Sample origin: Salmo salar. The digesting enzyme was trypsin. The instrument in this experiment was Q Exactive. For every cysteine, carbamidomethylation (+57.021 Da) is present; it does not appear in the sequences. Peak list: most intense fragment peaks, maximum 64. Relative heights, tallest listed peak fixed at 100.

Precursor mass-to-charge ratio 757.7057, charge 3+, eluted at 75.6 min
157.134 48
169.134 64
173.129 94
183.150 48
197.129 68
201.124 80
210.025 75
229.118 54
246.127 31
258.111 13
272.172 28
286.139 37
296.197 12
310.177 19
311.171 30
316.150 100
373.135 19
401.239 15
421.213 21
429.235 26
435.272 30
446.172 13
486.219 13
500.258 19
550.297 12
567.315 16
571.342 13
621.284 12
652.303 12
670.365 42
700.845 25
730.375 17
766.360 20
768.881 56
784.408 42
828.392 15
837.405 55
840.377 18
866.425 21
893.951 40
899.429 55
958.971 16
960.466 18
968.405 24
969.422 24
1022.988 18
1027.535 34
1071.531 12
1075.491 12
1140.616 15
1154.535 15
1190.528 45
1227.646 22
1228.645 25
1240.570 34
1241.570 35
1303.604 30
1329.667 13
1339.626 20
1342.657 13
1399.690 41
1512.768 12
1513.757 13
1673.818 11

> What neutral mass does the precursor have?
2270.095 Da. Working: subtract the proton mass 1.00728 from the m/z, then multiply by 3.

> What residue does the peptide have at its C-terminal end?
Arginine, symbol R.

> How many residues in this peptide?
Number of residues: 21.

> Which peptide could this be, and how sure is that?
LN[+0.9840]GAEICIGDSLKDNGINNPR (confidence 0.95)

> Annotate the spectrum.
y2 at 272.17 | y4 at 500.26 | y6 at 670.37 | y7 at 784.41 | y8 at 899.43 | y9 at 1027.54 | y10 at 1140.62 | y11 at 1227.65 | y12 at 1342.66 | y13 at 1399.69 | y14 at 1512.77 | b2 at 229.12 | b3 at 286.14 | b5 at 486.22 | y15-NH3(2+) at 828.39 | a2 at 201.12 | int(GAE) at 258.11 | int(DSL) at 316.15 | int(N[+0.9840]GAE) at 373.14 | int(CIGD) at 446.17 | y11 isotope at 1228.65

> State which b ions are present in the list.
b2, b3 and b5.

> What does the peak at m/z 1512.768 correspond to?
The peak at m/z 1512.768 belongs to y14, i.e. the last 14 residues (IGDSLKDNGINNPR), charge 1+.

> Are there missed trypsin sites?
1 altogether: after K13.